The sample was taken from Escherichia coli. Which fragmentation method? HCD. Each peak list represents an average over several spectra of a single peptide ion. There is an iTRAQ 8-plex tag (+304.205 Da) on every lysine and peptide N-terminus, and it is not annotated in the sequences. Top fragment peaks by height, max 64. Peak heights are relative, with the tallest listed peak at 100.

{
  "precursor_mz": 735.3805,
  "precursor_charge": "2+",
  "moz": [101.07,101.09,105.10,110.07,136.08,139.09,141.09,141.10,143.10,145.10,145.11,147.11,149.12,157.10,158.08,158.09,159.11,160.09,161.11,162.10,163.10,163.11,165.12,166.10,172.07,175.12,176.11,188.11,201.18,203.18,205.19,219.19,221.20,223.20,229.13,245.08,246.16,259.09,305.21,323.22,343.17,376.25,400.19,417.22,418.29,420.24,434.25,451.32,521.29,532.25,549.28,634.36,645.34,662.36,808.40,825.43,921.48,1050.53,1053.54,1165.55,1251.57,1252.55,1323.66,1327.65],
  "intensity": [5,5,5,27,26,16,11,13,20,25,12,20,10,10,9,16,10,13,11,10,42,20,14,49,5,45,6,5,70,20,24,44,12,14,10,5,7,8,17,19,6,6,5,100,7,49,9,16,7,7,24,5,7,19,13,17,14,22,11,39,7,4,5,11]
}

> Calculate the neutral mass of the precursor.
The expression (m/z − 1.00728) × 2 evaluates to 1468.746 Da.

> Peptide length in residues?
It has 10 residues.

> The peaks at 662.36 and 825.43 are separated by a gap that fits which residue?
Observed 163.07, residue mass 163.06, matched to tyrosine (Y).

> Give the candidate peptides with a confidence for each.
  DELYLDGNAR (firm)

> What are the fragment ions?
immonium Y: 136.08
y1-NH3: 158.09
y1: 175.12
y2-NH3: 229.13
y2: 246.16
tag ion: 305.21
y3-NH3: 343.17
y4-NH3: 400.19
y4: 417.22
b1: 420.24
a2: 521.29
y5: 532.25
b2: 549.28
y6: 645.34
b3: 662.36
y7: 808.40
b4: 825.43
y8: 921.48
y9: 1050.53
b6: 1053.54